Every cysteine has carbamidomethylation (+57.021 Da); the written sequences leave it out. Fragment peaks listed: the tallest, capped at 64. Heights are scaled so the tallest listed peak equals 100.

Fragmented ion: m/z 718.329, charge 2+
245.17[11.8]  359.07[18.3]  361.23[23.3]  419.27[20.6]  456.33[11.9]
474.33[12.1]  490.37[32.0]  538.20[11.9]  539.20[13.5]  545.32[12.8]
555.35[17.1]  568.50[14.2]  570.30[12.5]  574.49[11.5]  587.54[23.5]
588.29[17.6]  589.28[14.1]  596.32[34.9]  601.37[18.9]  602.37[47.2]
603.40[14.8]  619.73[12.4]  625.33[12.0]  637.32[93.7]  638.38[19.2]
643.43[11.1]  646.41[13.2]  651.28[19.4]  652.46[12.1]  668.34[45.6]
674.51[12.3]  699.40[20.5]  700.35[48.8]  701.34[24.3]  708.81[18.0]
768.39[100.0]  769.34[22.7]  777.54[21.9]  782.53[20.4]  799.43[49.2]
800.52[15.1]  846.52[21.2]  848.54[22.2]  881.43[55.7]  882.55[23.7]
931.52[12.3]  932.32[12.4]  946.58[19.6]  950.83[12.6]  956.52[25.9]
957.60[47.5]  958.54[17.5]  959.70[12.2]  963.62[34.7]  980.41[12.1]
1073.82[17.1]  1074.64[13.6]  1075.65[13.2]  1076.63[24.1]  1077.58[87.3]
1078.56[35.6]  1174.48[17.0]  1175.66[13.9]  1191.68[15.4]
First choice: DENPVLMFEGER
Confidence: 0.50
Next best: DENPVIMFEGER (confidence 0.50)
Mass alone cannot separate the I and L versions.
Fragment annotation for the first candidate:
245.17[11.8](b2)  359.07[18.3](b3)  361.23[23.3](y3)  419.27[20.6](?)  456.33[11.9](b4)
474.33[12.1](?)  490.37[32.0](y4)  538.20[11.9](b5-NH3)  539.20[13.5](?)  545.32[12.8](?)
555.35[17.1](b5)  568.50[14.2](?)  570.30[12.5](?)  574.49[11.5](?)  587.54[23.5](?)
588.29[17.6](?)  589.28[14.1](?)  596.32[34.9](y10(2+))  601.37[18.9](?)  602.37[47.2](?)
603.40[14.8](?)  619.73[12.4](?)  625.33[12.0](?)  637.32[93.7](y5)  638.38[19.2](y5+i)
643.43[11.1](?)  646.41[13.2](?)  651.28[19.4](b6-NH3)  652.46[12.1](?)  668.34[45.6](b6)
674.51[12.3](?)  699.40[20.5](?)  700.35[48.8](?)  701.34[24.3](?)  708.81[18.0](?)
768.39[100.0](y6)  769.34[22.7](y6+i)  777.54[21.9](?)  782.53[20.4](?)  799.43[49.2](b7)
800.52[15.1](b7+i)  846.52[21.2](?)  848.54[22.2](?)  881.43[55.7](y7)  882.55[23.7](y7+i)
931.52[12.3](?)  932.32[12.4](?)  946.58[19.6](b8)  950.83[12.6](?)  956.52[25.9](?)
957.60[47.5](?)  958.54[17.5](?)  959.70[12.2](?)  963.62[34.7](?)  980.41[12.1](y8)
1073.82[17.1](?)  1074.64[13.6](?)  1075.65[13.2](?)  1076.63[24.1](?)  1077.58[87.3](y9)
1078.56[35.6](y9+i)  1174.48[17.0](?)  1175.66[13.9](?)  1191.68[15.4](y10)

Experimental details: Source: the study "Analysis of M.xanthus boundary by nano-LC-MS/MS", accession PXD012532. The origin of the sample is Myxococcus xanthus DK 1622. Proteomics of Myxococcus xanthus colony boundaries formed between wild-type DK1622 and the incompatible immunity mutant ΔMXAN_0049 on agar plates. Cells from the boundary zone are compared with cells from non-boundary interaction zones (DK1622 against DK1622 and ΔMXAN_0049 against ΔMXAN_0049), with three biological replicates each. The sample: strain: DK1622; material: colony cells from interaction zone; medium: CTT agar (1.5%); pairing: wild type with wild type (non-boundary); genotype: wild type. The protease used was trypsin. Mass spectrometer LTQ Orbitrap Velos, fragmentation CID. Low-resolution MS/MS; allow 0.5 m/z on fragment masses.